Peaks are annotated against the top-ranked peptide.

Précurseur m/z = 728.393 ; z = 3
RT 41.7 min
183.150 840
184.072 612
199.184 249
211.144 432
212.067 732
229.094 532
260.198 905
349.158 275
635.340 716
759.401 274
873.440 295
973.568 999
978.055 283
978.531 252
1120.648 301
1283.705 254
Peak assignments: 260.198 = y2+ +IK; 635.340 = y5+ +PYD; 973.568 = y8+ +PIK; 1120.648 = y9+ +F; 1283.705 = y10+ +Y; 759.401 = y12++ +FS; 978.055 = y16++; 229.094 = b2+ +NN; 212.067 = b2-NH3+; 183.150 = int PI-CO; 211.144 = int PI
Peptide call: NNPILNFSYFPIKPYDIK [fairly high]
Modified residues: none | Monoisotopic mass: 2182.1463 Da | Explained intensity: 79% | Cleavages seen: 7 of 17 | Measured neutral mass: 2182.157 Da

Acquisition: Sample details: organism: Plasmodium falciparum; strain: NF54; extract: streptavidin pull-down of biotinylated proteins; method: nanoLC-MS/MS Orbitrap Exploris 480 DDA positive mode. Protease used: trypsin. Fragmentation method: HCD.